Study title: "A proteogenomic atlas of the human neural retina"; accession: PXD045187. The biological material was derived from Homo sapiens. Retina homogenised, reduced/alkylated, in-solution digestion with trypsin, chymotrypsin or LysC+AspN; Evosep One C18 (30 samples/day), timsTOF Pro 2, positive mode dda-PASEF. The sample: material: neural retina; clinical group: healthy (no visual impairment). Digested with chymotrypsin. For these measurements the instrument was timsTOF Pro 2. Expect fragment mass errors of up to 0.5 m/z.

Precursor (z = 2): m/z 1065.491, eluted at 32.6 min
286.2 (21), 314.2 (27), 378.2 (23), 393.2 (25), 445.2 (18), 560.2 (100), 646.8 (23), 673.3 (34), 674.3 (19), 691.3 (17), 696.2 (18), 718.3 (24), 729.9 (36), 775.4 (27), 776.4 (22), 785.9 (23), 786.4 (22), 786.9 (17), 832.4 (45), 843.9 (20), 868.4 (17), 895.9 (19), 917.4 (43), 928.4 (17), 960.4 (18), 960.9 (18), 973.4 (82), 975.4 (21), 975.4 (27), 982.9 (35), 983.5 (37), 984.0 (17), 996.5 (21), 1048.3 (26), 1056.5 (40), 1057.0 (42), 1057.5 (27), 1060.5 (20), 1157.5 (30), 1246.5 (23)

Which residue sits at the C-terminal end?
Phenylalanine, i.e. F.

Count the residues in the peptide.
Residue count: 20.

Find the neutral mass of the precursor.
A neutral mass of 2128.967 Da follows from (m/z − 1.00728) × 2.

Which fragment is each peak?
{"560.2": "b5", "973.4": "b9", "832.4": "b16^2", "1057.0": "prec-18^2", "983.5": "b19^2", "673.3": "b6", "1157.5": "y11", "314.2": "b3", "775.4": "y7-17", "785.9": "y15^2", "286.2": "a3", "1060.5": "y10", "674.3": "b6 13C", "445.2": "b4", "928.4": "y9-18", "691.3": "y6"}

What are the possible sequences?
[+42.0106]-AEAMDLGKDPNGPTHSSTLF, probability 99%

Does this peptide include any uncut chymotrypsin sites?
2 (after L6 and L19).

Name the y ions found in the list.
y6, y10, y11 and y15.